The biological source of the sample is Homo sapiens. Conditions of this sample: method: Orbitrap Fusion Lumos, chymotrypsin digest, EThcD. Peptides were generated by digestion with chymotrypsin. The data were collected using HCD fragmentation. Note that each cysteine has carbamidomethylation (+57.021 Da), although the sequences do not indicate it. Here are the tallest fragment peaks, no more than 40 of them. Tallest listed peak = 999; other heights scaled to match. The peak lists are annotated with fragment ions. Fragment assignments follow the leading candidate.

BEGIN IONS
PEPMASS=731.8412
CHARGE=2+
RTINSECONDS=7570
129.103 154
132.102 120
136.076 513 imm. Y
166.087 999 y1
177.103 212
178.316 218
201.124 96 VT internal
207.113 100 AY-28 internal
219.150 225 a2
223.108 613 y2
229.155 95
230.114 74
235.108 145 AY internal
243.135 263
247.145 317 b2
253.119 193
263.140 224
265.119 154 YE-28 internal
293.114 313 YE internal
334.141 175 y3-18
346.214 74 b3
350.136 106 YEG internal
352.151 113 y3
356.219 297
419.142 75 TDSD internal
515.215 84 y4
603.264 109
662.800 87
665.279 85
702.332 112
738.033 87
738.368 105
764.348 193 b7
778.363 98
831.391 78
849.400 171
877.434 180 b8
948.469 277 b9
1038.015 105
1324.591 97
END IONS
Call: VFVTDSDLAYEGF
Reliability: 99%
Chemical formula: C68H95N13O23; Theoretical neutral mass: 1461.6664 Da; Precursor error: +1.0 ppm; Bond coverage: 8 of 12; Taxon: Homo sapiens; Observed mass: 1461.668 Da